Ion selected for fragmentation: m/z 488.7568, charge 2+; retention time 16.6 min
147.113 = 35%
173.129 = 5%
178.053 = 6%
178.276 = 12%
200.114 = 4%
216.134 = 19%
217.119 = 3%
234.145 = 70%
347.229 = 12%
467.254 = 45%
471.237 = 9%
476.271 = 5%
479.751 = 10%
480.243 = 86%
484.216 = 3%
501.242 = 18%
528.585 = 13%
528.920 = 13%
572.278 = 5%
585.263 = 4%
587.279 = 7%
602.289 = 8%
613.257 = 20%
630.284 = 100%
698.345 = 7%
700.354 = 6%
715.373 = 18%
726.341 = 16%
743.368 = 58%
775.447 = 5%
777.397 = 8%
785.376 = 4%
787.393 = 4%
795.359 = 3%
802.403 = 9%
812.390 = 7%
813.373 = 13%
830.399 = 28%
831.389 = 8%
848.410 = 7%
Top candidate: RQSEELSK
Confidence: confident, 98%
Other candidates: none close
Mods: none
Precursor error: +0.5 ppm
Bonds covered: 4 of 7
Observed mass: 975.499 Da
Ion assignments:
ion	m/z
y1+ +K	147.113
y2+ +S	234.145
y3+ +L	347.229
y4+ +E	476.271
b4+	501.242
b5+ +E	630.284
b6+ +L	743.368
b7+ +S	830.399
y2-H2O+	216.134
y2-NH3+	217.119
b4-NH3+	484.216
b5-NH3+	613.257
b6-NH3+	726.341
b7-H2O+	812.390
b7-NH3+	813.373
a5+	602.289
a6+	715.373
a7+	802.403
precursor-H2O++	479.751
precursor-NH3++	480.243

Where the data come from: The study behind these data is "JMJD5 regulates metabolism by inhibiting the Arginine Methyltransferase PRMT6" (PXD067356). The study covers Homo sapiens and Mus musculus. Sample conditions: genotype: JMJD5 wild type. Proteolysis was carried out with trypsin. For these measurements the instrument was Orbitrap Fusion Lumos and fragmentation was done by HCD.